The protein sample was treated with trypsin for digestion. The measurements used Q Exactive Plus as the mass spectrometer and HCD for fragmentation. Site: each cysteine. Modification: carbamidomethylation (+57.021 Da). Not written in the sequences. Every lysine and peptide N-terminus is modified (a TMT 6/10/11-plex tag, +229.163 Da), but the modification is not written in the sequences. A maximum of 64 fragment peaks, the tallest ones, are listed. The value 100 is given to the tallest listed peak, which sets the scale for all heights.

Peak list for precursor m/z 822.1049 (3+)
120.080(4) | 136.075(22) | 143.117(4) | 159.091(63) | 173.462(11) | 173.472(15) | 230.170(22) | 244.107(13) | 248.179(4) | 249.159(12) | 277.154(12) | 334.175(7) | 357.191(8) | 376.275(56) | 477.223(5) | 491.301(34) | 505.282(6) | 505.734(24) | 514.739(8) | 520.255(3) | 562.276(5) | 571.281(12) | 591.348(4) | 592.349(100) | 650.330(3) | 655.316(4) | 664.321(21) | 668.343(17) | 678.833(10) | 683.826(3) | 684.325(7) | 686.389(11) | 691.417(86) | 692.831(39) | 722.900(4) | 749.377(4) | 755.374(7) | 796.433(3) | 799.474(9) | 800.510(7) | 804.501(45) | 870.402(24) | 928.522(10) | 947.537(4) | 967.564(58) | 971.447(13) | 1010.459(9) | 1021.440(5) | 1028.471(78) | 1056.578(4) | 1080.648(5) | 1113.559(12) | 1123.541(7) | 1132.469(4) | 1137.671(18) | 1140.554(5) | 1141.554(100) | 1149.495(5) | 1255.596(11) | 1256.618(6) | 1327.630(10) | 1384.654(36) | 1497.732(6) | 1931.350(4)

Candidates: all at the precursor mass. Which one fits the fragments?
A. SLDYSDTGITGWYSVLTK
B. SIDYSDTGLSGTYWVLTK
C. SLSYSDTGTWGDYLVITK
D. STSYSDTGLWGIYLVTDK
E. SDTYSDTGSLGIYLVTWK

D
The b and y ions that match come to 1 for A, 1 for B, 6 for C, 18 for D and 1 for E.

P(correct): 0.99
Fragment annotation: 376.28 is y1+, 491.30 is y2+, 592.35 is y3+, 691.42 is y4+, 804.50 is y5+, 967.56 is y6+, 1080.65 is y7+, 1137.67 is y8+, 505.28 is b3+, 668.34 is b4+, 755.37 is b5+, 870.40 is b6+, 971.45 is b7+, 1028.47 is b8+, 1141.55 is b9+, 1327.63 is b10+, 1384.65 is b11+, 1497.73 is b12+, 650.33 is b4-H2O+, 1010.46 is b8-H2O+, 1123.54 is b9-H2O+, 1113.56 is a9+, 244.11 is internal-WG, 249.16 is internal-IY-CO, 277.15 is internal-IY, 334.18 is internal-GIY, 357.19 is internal-GLW, 520.26 is internal-WGIY, 136.08 is imm Y, 159.09 is imm W, 230.17 is whole tag